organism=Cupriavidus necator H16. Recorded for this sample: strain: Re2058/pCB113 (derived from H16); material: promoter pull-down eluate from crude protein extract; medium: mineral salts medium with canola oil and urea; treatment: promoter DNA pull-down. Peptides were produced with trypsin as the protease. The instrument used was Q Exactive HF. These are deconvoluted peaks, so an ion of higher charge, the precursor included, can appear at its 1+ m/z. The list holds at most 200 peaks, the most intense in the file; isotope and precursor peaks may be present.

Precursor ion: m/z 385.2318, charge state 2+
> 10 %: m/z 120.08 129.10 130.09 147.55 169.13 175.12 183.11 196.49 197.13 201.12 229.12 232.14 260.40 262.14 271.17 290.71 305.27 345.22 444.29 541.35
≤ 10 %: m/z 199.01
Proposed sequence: LDPVIGR
Match confidence: medium, 70%
Next best: LDPVLGR (very low, 30%)
The sequence fits with Ile and with Leu.
Observed mass: 768.449 Da
Fragment assignments under the best match: int. PV-CO 169.13, y5 541.35, y3 345.22, y4 444.29, a2 201.12, y1 175.12, int. PV 197.13, b2 229.12, y2 232.14, y5++ 271.17